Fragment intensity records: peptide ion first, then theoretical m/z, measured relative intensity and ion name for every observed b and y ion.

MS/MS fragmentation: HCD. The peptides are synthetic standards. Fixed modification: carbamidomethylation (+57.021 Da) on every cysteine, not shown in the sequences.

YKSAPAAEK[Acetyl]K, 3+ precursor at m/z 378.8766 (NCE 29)
[147.113, 16] [y1];[259.153, 3] [y4++];[274.147, 13] [b5++]
[292.166, 12] [b2];[317.218, 91] [y2];[343.198, 21] [y6++]
[378.716, 2] [y7++];[379.198, 15] [b3];[446.261, 34] [y3]
[450.235, 26] [b4];[486.280, 3] [y9++];[517.298, 100] [y4]
[547.287, 6] [b5];[588.335, 58] [y5];[618.325, 9] [b6]
[685.388, 10] [y6];[843.457, 3] [y8]

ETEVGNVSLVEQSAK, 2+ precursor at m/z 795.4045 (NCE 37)
[147.113, 13] [y1];[218.150, 10] [y2];[231.098, 32] [b2]
[305.182, 40] [y3];[360.140, 35] [b3];[433.241, 41] [y4]
[459.209, 4] [b4];[516.230, 3] [b5];[562.283, 71] [y5]
[630.273, 5] [b6];[661.352, 51] [y6];[729.341, 1] [b7]
[774.436, 30] [y7];[861.468, 100] [y8];[960.536, 31] [y9]
[1074.579, 13] [y10];[1131.600, 61] [y11];[1230.669, 15] [y12]
[1359.711, 2] [y13]

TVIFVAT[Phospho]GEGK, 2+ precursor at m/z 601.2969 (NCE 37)
[147.113, 30] [y1];[201.123, 100] [b2];[204.134, 25] [y2]
[314.207, 14] [b3];[333.177, 14] [y3];[390.198, 35] [y4]
[642.249, 7] [y6];[741.318, 15] [y7];[888.386, 12] [y8]
[1001.470, 4] [y9]

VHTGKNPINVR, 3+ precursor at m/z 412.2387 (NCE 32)
[175.119, 20] [y1];[237.135, 57] [b2];[274.187, 8] [y2]
[299.687, 41] [y5++];[319.174, 2] [b6++];[338.182, 8] [b3]
[356.709, 1] [y6++];[367.701, 2] [b7++];[388.230, 91] [y3]
[395.204, 2] [b4];[420.756, 3] [y7++];[449.267, 2] [y8++]
[499.791, 6] [y9++];[501.314, 33] [y4];[523.299, 4] [b5]
[568.320, 2] [y10++];[598.367, 100] [y5];[637.342, 2] [b6]
[712.410, 21] [y6];[897.526, 2] [y8];[998.574, 1] [y9]

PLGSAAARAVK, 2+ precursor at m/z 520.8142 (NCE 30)
[147.113, 23] [y1];[211.144, 31] [b2];[246.181, 4] [y2]
[268.166, 13] [b3];[355.198, 8] [b4];[398.227, 7] [b9++]
[415.746, 13] [y9++];[447.761, 12] [b10++];[472.288, 18] [y10++]
[615.394, 14] [y6];[686.431, 12] [y7];[724.410, 3] [b8]
[773.463, 10] [y8];[830.484, 100] [y9];[894.516, 10] [b10]
[943.568, 23] [y10]

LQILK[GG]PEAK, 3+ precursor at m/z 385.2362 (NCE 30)
[147.113, 10] [y1];[218.150, 42] [y2];[222.626, 10] [y4++]
[242.150, 58] [b2];[343.695, 3] [y5++];[347.193, 7] [y3]
[355.234, 21] [b3];[400.237, 4] [y6++];[444.245, 100] [y4]
[468.318, 5] [b4];[686.383, 14] [y5];[799.467, 8] [y6]

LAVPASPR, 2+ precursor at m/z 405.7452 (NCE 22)
[185.128, 38] [b2];[264.150, 53] [y5++];[284.197, 13] [b3]
[313.685, 18] [y6++];[359.204, 1] [y3];[430.241, 4] [y4]
[527.294, 100] [y5];[626.362, 9] [y6];[697.399, 3] [y7]

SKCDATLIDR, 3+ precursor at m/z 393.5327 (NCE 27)
[175.119, 31] [y1];[202.119, 5] [y3++];[216.134, 4] [b2]
[246.100, 3] [b4++];[258.661, 4] [y4++];[281.618, 3] [b5++]
[290.146, 31] [y2];[332.142, 3] [b6++];[376.165, 2] [b3]
[403.230, 100] [y3];[491.192, 11] [b4];[516.314, 51] [y4]
[562.229, 12] [b5];[617.362, 14] [y5];[663.277, 12] [b6]
[688.399, 2] [y6];[776.361, 3] [b7]

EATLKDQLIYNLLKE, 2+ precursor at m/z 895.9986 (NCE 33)
[148.060, 9] [y1];[201.087, 8] [b2];[276.155, 100] [y2]
[302.135, 50] [b3];[389.239, 26] [y3];[415.219, 9] [b4]
[450.245, 16] [b8++];[502.324, 12] [y4];[506.787, 15] [b9++]
[588.319, 9] [b10++];[616.366, 15] [y5];[658.341, 21] [b6]
[688.893, 7] [y11++];[701.882, 22] [b12++];[745.435, 6] [y12++]
[779.430, 27] [y6];[786.399, 16] [b7];[822.472, 7] [b14++]
[892.514, 12] [y7];[899.483, 35] [b8];[1005.598, 6] [y8]
[1012.567, 31] [b9];[1175.631, 7] [b10];[1248.683, 22] [y10]
[1289.674, 13] [b11];[1376.778, 15] [y11];[1402.758, 8] [b12]
[1489.862, 7] [y12]

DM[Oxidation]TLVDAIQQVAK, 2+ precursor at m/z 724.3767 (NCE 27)
[147.113, 5] [y1];[218.150, 12] [y2];[263.070, 41] [b2]
[317.218, 5] [y3];[364.117, 40] [b3];[445.277, 9] [y4]
[477.201, 24] [b4];[573.336, 19] [y5];[576.270, 10] [b5]
[686.420, 16] [y6];[691.297, 2] [b6];[757.457, 20] [y7]
[762.334, 5] [b7];[872.484, 93] [y8];[875.418, 3] [b8]
[971.552, 100] [y9];[1084.636, 30] [y10];[1185.684, 38] [y11]
[1230.604, 2] [b11]